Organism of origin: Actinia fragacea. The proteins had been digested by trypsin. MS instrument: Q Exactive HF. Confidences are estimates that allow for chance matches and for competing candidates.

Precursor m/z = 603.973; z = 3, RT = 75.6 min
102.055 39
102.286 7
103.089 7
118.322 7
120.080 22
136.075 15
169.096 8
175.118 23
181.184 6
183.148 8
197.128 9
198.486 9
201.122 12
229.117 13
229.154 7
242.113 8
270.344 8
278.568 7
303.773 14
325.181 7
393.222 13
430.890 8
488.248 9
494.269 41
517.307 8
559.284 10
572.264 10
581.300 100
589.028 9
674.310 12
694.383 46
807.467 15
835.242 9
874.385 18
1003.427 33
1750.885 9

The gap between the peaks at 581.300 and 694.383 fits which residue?
Gap 113.083: leucine or isoleucine (L/I), residue mass 113.084.

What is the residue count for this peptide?
16 residues.

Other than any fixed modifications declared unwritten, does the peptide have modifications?
No, nothing to report.

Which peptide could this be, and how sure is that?
  YPNIADAEELLSTAFR - 99%

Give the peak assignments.
y1 = 175.12; y3 = 393.22; y4 = 494.27; y5 = 581.30; y6 = 694.38; y7 = 807.47; b4 = 488.25; b5 = 559.28; b6 = 674.31; b8 = 874.39; b9 = 1003.43; internal LS = 201.12; imm E = 102.06; imm F = 120.08; imm Y = 136.08

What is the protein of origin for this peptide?
Uncharacterized protein LOC116306116 (LOC116306116, A0A6P8IXB5, Actinia tenebrosa), residues 529 to 544.

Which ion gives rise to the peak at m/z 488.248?
mz=488.248; ion=b4; description=the first 4 residues (YPNI), charge 1+

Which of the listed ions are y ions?
y1, y3, y4, y5, y6 and y7.